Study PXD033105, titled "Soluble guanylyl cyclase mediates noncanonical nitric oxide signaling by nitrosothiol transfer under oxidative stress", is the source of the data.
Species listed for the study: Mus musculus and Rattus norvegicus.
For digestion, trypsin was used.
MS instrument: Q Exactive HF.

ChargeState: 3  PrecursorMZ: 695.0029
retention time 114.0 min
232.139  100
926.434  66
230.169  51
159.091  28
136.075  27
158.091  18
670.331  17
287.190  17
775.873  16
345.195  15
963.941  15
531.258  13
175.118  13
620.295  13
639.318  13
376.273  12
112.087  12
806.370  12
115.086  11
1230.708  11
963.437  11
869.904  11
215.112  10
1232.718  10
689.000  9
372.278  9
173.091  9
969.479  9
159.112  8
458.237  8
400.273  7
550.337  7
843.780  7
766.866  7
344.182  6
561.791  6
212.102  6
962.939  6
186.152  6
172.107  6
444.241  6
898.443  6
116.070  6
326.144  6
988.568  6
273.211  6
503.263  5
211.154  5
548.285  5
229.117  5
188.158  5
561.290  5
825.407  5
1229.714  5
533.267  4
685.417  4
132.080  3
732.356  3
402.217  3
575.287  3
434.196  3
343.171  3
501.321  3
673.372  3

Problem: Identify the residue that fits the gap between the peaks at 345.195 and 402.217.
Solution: The difference is 57.022, which corresponds to glycine (G), residue mass 57.021.

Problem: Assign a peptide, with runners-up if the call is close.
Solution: {"(tmt)-DGERVEAYQWSVSDGR": "99%"}

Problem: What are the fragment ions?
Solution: {"y2": 232.139, "b14++": 926.434, "whole tag": 230.169, "immonium W": 159.091, "immonium Y": 136.075, "y1-NH3": 158.091, "b4-NH3": 670.331, "b11++": 775.873, "b1": 345.195, "b3": 531.258, "y1": 175.118, "y6": 620.295, "b9++": 639.318, "immonium R-NH3": 112.087, "y7": 806.370, "y15++": 869.904, "y2-NH3": 215.112, "precursor-H2O+++": 689.000, "b7-NH3": 969.479, "b6++": 458.237, "b11-H2O++": 766.866, "b4++": 344.182, "b6-NH3": 898.443, "a3": 503.263, "internal VE": 229.117, "b12++": 825.407, "y5": 533.267, "b10++": 732.356, "b2": 402.217, "b8++": 575.287, "y4": 434.196, "internal GER": 343.171}

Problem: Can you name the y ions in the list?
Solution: y1, y2, y4, y5, y6, y7 and y15.

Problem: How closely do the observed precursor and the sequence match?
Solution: Since the calculated m/z is 695.0063, the error works out to -4.8 ppm.